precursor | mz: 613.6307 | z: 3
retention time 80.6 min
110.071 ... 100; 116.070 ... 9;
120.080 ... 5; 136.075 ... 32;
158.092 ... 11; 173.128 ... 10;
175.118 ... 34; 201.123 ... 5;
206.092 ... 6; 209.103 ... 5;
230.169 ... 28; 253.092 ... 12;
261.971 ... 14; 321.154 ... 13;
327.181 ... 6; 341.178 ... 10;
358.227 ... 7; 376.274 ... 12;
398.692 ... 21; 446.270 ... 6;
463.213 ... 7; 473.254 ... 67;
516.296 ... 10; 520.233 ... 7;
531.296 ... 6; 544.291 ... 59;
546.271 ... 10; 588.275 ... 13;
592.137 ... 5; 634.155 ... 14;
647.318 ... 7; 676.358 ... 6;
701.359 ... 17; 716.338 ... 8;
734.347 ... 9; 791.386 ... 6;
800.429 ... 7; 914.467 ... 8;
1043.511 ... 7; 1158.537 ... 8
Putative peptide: (tmt)-AGN(deam)AHDENVLSYYR
Match confidence: 90%
Modifications: a TMT 6/10/11-plex tag on the N-terminus and deamidation on N3
Molecular formula: C77[13C]4H120N21[15N]O27
Calculated monoisotopic mass: 1837.8798 Da
Mass error: -5.2 ppm
Bond coverage: 10 of 13
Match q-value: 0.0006
Protein's organism: Homo sapiens
Precursor neutral mass: 1837.870 Da
What each peak is:
110.071 ... 100 "imm(H)"; 116.070 ... 9 "unassigned";
120.080 ... 5 "unassigned"; 136.075 ... 32 "imm(Y)";
158.092 ... 11 "y1-NH3"; 173.128 ... 10 "int. LS-CO";
175.118 ... 34 "y1"; 201.123 ... 5 "int. LS";
206.092 ... 6 "unassigned"; 209.103 ... 5 "int. AH";
230.169 ... 28 "cleaved tag"; 253.092 ... 12 "int. HD";
261.971 ... 14 "unassigned"; 321.154 ... 13 "y2-NH3";
327.181 ... 6 "unassigned"; 341.178 ... 10 "b5^2";
358.227 ... 7 "b2"; 376.274 ... 12 "unassigned";
398.692 ... 21 "b6^2"; 446.270 ... 6 "unassigned";
463.213 ... 7 "b7^2"; 473.254 ... 67 "b3";
516.296 ... 10 "a4"; 520.233 ... 7 "b8^2";
531.296 ... 6 "unassigned"; 544.291 ... 59 "b4";
546.271 ... 10 "unassigned"; 588.275 ... 13 "y4";
592.137 ... 5 "unassigned"; 634.155 ... 14 "unassigned";
647.318 ... 7 "unassigned"; 676.358 ... 6 "unassigned";
701.359 ... 17 "y5"; 716.338 ... 8 "unassigned";
734.347 ... 9 "unassigned"; 791.386 ... 6 "unassigned";
800.429 ... 7 "y6"; 914.467 ... 8 "y7";
1043.511 ... 7 "y8"; 1158.537 ... 8 "y9"

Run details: The sample analysed here came from Homo sapiens. Peptides were produced with trypsin as the protease. Run on Q Exactive.